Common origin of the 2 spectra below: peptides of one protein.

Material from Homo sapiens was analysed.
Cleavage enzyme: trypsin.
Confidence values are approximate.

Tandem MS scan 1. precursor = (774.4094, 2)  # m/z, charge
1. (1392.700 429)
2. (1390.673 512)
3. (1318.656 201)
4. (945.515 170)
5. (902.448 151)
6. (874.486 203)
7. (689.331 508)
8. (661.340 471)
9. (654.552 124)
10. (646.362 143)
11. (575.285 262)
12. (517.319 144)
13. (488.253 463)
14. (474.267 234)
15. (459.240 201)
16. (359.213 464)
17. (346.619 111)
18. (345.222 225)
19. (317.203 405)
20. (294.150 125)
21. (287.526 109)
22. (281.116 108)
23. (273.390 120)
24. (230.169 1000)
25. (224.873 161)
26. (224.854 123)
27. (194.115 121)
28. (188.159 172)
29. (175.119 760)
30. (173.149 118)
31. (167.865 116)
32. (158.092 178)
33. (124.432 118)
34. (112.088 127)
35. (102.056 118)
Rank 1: (+229.16)-SISEEVAEELGR
P(correct): 99%
Marked peaks: 175.119: y(1) | 345.222: y(3) | 474.267: y(4) | 902.448: y(8) | 317.203: b(1) | 517.319: b(3) | 646.362: b(4) | 945.515: b(7) | 158.092: y(1)-NH3 | 102.056: immonium E | 112.088: immonium R-NH3 | 230.169: tag ion

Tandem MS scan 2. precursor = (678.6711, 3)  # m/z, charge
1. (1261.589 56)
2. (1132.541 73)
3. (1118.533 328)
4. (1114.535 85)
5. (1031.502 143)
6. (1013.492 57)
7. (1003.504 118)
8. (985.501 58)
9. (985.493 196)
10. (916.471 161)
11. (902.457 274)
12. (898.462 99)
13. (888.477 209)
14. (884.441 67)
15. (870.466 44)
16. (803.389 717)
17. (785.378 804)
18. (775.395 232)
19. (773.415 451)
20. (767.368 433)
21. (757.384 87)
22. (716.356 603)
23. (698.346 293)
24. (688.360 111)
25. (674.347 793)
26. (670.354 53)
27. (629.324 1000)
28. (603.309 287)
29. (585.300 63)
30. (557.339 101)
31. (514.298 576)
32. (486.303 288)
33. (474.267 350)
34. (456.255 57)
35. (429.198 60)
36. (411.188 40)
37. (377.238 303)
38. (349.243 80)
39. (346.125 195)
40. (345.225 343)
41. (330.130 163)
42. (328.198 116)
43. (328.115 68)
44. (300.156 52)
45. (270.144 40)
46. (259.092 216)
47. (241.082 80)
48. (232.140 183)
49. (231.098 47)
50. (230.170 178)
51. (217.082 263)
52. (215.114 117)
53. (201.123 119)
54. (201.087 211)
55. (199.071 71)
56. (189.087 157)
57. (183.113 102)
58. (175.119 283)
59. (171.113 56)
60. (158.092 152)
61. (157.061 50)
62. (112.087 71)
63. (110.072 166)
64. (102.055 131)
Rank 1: (+229.16)-FHDSSISEEVAEELGR
P(correct): 99%
Marked peaks: 175.119: y(1) | 232.140: y(2) | 345.225: y(3) | 474.267: y(4) | 603.309: y(5) | 674.347: y(6) | 773.415: y(7) | 902.457: y(8) | 1031.502: y(9) | 1118.533: y(10) | 377.238: b(1) | 514.298: b(2) | 629.324: b(3) | 716.356: b(4) | 803.389: b(5) | 916.471: b(6) | 1003.504: b(7) | 1132.541: b(8) | 1261.589: b(9) | 158.092: y(1)-NH3 | 215.114: y(2)-NH3 | 328.198: y(3)-NH3 | 456.255: y(4)-H2O | 585.300: y(5)-H2O | 884.441: y(8)-H2O | 1013.492: y(9)-H2O | 698.346: b(4)-H2O | 785.378: b(5)-H2O | 898.462: b(6)-H2O | 985.493: b(7)-H2O | 1114.535: b(8)-H2O | 349.243: a(1) | 486.303: a(2) | 688.360: a(4) | 775.395: a(5) | 888.477: a(6) | 171.113: int. VA | 183.113: int. SI-H2O | 189.087: int. SE-CO | 199.071: int. SE-H2O | 201.087: int. AE | 201.123: int. SI | 217.082: int. SE | 231.098: int. EE-CO | 241.082: int. EE-H2O | 259.092: int. EE | 300.156: int. EVA | 328.115: int. SEE-H2O | 330.130: int. AEE | 346.125: int. SEE | 429.198: int. EEVA | 102.055: immonium E | 110.072: immonium H | 112.087: immonium R-NH3 | 230.170: tag ion

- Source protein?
  Tyrosine-protein kinase ABL2 (ABL2, P42684).

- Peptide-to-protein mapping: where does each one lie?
  FHDSSISEEVAEELGR (543-558), SISEEVAEELGR (547-558).

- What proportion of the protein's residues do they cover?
  The protein has 1182 residues and they cover 16 of them (1%).